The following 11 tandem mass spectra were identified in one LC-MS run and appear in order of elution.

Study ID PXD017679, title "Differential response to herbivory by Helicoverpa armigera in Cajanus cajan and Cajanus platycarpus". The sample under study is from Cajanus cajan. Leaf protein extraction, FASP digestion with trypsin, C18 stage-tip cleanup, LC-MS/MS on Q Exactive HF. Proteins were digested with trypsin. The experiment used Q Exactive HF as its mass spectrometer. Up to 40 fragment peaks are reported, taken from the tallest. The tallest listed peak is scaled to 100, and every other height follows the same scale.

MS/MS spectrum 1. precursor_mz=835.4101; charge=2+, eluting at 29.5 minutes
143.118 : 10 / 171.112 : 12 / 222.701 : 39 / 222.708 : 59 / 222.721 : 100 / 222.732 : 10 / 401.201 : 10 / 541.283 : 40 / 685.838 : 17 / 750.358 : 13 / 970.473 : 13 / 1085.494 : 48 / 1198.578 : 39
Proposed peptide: AVETALDGEKDHASAR
How sure: strong, 90%
Identified fragments:
* 143.12 = a2
* 171.11 = b2
* 401.20 = b4
* 541.28 = y5
* 685.84 = y13^2+
* 750.36 = y14^2+
* 970.47 = y9
* 1085.49 = y10
* 1198.58 = y11

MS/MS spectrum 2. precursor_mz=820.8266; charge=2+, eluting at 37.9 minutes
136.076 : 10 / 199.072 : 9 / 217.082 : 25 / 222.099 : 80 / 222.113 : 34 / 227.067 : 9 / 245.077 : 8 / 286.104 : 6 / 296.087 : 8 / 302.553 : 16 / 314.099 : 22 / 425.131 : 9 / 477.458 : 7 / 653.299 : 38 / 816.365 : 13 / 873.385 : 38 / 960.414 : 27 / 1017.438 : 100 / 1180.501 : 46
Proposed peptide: EDSEYGSGYGSGYGGR
How sure: strong, 90%
Identified fragments:
* 136.08 = imm. Y
* 217.08 = a2
* 227.07 = b2-H2O
* 245.08 = b2
* 314.10 = b3-H2O
* 653.30 = y7
* 816.37 = y8
* 873.39 = y9
* 960.41 = y10
* 1017.44 = y11
* 1180.50 = y12

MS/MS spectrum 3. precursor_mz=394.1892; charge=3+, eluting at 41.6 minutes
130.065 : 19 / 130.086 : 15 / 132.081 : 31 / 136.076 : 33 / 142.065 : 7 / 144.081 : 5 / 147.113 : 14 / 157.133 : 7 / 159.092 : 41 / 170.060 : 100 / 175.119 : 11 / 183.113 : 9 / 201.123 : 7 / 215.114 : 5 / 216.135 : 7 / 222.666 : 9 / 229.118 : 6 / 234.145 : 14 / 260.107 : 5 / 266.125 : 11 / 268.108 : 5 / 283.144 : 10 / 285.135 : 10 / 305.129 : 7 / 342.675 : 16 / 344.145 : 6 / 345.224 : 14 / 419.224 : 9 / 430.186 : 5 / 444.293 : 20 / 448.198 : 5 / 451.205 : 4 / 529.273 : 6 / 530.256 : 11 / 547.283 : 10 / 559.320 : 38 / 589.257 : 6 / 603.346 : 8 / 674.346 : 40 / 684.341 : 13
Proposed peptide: WYFHQNASK
How sure: very strong, 99%
Identified fragments:
* 130.09 = y1-NH3
* 136.08 = imm. Y
* 147.11 = y1
* 159.09 = imm. W
* 216.14 = y2-H2O
* 234.15 = y2
* 342.68 = y6^2+
* 419.22 = y4
* 448.20 = int(YFH)
* 451.21 = int(HQNA)
* 529.27 = y5-H2O
* 530.26 = y5-NH3
* 547.28 = y5
* 684.34 = y6
Apparently also in the isolation window: LDDVIGR/2 at m/z 394.22, with y1 175.12, b2 229.12, b3 344.15, y3 345.22, y4 444.29, y5 559.32, y6 674.35

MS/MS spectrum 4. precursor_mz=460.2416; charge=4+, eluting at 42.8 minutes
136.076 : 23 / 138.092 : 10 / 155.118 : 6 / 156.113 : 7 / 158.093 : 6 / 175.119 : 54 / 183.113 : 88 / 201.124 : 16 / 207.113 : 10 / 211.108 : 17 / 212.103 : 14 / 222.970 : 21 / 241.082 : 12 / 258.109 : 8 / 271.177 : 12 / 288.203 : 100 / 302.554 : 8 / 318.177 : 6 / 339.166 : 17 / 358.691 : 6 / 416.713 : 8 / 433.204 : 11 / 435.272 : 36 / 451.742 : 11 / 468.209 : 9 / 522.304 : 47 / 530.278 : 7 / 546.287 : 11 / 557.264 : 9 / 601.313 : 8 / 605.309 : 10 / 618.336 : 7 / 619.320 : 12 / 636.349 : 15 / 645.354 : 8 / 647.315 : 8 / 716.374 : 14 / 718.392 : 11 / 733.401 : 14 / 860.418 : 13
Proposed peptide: EVQEAKKEYPNSFIR
How sure: very strong, 99%
Identified fragments:
* 136.08 = imm. Y
* 158.09 = y1-NH3
* 175.12 = y1
* 201.12 = a2
* 211.11 = b2-H2O
* 212.10 = int(PN)
* 258.11 = int(QE)
* 271.18 = y2-NH3
* 288.20 = y2
* 339.17 = b3-H2O
* 358.69 = y6-NH3^2+
* 435.27 = y3
* 468.21 = b4-H2O
* 522.30 = y4
* 618.34 = y5-H2O
* 619.32 = y5-NH3
* 636.35 = y5
* 716.37 = y6-NH3
* 733.40 = y6
Apparently also in the isolation window: QFVIDGNK/2 at m/z 460.75, with y3 318.18, y4 433.20, y5 546.29, y6 645.35

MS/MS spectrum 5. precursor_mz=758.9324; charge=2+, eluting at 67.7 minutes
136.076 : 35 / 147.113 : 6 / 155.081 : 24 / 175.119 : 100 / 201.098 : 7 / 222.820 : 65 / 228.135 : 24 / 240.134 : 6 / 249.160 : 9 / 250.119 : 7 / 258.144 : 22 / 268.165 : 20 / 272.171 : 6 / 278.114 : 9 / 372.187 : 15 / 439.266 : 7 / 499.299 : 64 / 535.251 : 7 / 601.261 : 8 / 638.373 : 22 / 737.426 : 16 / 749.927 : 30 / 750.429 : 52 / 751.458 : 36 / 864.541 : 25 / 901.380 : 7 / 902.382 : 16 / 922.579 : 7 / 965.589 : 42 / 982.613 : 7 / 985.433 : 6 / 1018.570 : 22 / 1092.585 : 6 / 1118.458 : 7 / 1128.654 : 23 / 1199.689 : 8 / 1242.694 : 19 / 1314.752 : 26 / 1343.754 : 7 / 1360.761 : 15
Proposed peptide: SGINYTIIRPGGLR
How sure: strong, 90%
Identified fragments:
* 136.08 = imm. Y
* 155.08 = int(PG)
* 175.12 = y1
* 228.14 = int(IN)
* 240.13 = b3-H2O
* 250.12 = int(NY-CO)
* 258.14 = b3
* 278.11 = int(NY)
* 372.19 = b4
* 499.30 = y5
* 535.25 = b5
* 638.37 = y6-NH3
* 749.93 = prec-H2O^2+
* 750.43 = prec-H2O^2+ isotope
* 751.46 = y7-NH3
* 864.54 = y8-NH3
* 965.59 = y9-NH3
* 982.61 = y9
* 1018.57 = b9
* 1128.65 = y10-NH3
* 1242.69 = y11-NH3

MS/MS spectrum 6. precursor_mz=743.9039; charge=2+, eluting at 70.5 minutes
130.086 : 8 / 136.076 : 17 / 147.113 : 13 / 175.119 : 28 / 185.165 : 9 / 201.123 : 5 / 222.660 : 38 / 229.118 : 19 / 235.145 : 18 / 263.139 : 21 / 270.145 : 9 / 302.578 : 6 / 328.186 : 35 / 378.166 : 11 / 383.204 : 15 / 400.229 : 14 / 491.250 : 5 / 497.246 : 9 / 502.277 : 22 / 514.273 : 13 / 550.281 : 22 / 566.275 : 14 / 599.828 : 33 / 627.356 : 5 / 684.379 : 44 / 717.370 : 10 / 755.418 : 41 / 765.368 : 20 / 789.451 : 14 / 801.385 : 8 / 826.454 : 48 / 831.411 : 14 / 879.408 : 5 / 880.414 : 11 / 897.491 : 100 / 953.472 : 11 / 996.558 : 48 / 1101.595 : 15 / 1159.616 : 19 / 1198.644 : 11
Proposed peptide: LDVYVAAAGINPQR
How sure: very strong, 99%
Identified fragments:
* 136.08 = imm. Y
* 175.12 = y1
* 201.12 = a2
* 229.12 = b2
* 235.15 = int(VY-CO)
* 263.14 = int(VY)
* 328.19 = b3
* 378.17 = int(DVY)
* 383.20 = y3-NH3
* 400.23 = y3
* 491.25 = b4
* 497.25 = y4-NH3
* 514.27 = y4
* 627.36 = y5
* 684.38 = y6
* 755.42 = y7
* 826.45 = y8
* 897.49 = y9
* 996.56 = y10
* 1159.62 = y11

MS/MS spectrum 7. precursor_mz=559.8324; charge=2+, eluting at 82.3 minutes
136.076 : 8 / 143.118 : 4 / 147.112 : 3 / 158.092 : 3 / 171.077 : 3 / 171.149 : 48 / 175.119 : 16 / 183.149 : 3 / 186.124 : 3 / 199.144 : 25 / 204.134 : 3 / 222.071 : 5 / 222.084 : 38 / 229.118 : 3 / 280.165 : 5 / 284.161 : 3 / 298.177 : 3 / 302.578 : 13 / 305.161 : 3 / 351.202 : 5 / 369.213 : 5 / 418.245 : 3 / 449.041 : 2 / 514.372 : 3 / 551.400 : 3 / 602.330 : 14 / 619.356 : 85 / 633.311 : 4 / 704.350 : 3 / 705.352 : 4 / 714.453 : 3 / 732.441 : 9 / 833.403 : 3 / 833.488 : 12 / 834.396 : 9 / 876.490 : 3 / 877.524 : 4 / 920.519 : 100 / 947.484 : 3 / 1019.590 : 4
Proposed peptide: VVSTIPSLFR
How sure: very strong, 99%
Identified fragments:
* 158.09 = y1-NH3
* 171.15 = a2
* 175.12 = y1
* 199.14 = b2
* 280.17 = int(IPS-H2O)
* 298.18 = int(IPS)
* 305.16 = y2-NH3
* 369.21 = b4-H2O
* 418.25 = y3-NH3
* 602.33 = y5-NH3
* 619.36 = y5
* 732.44 = y6
* 833.49 = y7
* 920.52 = y8
* 1019.59 = y9

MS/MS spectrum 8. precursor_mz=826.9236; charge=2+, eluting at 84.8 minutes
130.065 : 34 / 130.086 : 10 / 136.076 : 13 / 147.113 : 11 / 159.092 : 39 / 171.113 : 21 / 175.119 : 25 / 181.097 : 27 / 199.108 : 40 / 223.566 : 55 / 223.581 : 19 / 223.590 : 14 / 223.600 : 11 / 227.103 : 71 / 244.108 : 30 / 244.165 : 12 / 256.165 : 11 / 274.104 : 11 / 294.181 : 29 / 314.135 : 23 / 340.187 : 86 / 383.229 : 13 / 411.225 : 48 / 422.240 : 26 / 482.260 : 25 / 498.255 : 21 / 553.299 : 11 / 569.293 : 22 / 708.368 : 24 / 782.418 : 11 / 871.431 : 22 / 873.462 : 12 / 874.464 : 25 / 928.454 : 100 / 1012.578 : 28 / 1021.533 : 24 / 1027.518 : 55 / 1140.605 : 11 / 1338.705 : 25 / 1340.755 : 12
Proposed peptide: GWAPTLVGYSAQGAFK
How sure: very strong, 99%
Identified fragments:
* 130.09 = y1-NH3
* 136.08 = imm. Y
* 147.11 = y1
* 159.09 = imm. W
* 244.11 = b2
* 294.18 = y2
* 383.23 = int(APTL)
* 422.24 = y4
* 708.37 = y7
* 782.42 = b8
* 871.43 = y8
* 928.45 = y9
* 1027.52 = y10
* 1140.61 = y11
* 1338.71 = y13

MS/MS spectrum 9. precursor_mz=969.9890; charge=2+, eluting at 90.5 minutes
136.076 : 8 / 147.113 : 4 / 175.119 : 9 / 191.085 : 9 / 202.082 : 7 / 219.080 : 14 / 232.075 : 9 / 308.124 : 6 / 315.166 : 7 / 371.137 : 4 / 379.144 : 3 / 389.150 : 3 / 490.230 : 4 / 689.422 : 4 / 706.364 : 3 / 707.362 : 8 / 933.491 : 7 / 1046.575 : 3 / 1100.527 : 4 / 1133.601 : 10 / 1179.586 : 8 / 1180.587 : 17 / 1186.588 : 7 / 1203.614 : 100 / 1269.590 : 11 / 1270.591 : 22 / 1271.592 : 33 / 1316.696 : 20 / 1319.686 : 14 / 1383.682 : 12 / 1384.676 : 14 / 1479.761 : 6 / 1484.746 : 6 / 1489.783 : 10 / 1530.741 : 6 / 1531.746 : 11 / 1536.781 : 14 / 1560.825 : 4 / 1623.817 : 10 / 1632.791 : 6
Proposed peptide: AC(cam)FAGLWSLEDSDIVKK
How sure: strong, 90%
Identified fragments:
* 147.11 = y1
* 232.08 = b2
* 379.14 = b3
* 689.42 = y6
* 933.49 = y8
* 1046.58 = y9
* 1133.60 = y10
* 1319.69 = y11
* 1489.78 = y13
* 1560.83 = y14

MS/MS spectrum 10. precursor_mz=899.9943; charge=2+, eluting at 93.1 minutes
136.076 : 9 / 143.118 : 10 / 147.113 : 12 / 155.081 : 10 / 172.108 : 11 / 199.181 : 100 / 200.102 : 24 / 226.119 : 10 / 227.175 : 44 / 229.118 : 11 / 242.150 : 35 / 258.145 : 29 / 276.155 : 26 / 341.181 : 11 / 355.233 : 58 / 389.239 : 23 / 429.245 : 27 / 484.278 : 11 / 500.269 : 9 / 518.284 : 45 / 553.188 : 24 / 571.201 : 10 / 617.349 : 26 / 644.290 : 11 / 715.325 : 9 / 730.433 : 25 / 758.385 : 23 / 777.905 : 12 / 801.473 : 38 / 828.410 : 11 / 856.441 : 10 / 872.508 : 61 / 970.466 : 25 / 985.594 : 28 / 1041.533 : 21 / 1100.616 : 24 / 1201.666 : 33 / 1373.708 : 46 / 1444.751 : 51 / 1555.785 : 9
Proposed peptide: IIQAGDTDIAALVEIEK
How sure: very strong, 99%
Identified fragments:
* 147.11 = y1
* 172.11 = int(QA-CO)
* 199.18 = a2
* 200.10 = int(QA)
* 227.18 = b2
* 229.12 = int(DI)
* 242.15 = int(IQ)
* 258.15 = y2-H2O
* 276.16 = y2
* 355.23 = b3
* 389.24 = y3
* 500.27 = y4-H2O
* 518.28 = y4
* 617.35 = y5
* 730.43 = y6
* 777.91 = y15-H2O^2+
* 801.47 = y7
* 872.51 = y8
* 985.59 = y9
* 1100.62 = y10
* 1201.67 = y11
* 1373.71 = y13
* 1444.75 = y14
* 1555.79 = y15-NH3

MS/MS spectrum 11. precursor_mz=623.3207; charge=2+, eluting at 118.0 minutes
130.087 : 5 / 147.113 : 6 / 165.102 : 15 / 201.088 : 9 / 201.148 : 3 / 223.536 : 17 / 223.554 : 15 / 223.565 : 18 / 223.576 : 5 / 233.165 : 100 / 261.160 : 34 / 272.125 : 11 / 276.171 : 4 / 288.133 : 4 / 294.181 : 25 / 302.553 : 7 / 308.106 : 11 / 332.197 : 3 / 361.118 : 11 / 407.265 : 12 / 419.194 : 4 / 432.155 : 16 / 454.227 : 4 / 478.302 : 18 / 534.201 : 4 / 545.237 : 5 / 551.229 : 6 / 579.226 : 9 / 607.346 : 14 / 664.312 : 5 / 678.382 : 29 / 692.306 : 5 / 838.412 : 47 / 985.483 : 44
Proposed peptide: FLFC(cam)AEALFK
How sure: very strong, 99%
Identified fragments:
* 130.09 = y1-NH3
* 147.11 = y1
* 201.09 = int(AE)
* 233.17 = a2
* 261.16 = b2
* 272.13 = int(AEA)
* 276.17 = y2-H2O
* 294.18 = y2
* 308.11 = int(FC(cam))
* 332.20 = int(ALF)
* 361.12 = int(C(cam)AE)
* 407.27 = y3
* 432.16 = int(C(cam)AEA)
* 478.30 = y4
* 607.35 = y5
* 678.38 = y6
* 838.41 = y7
* 985.48 = y8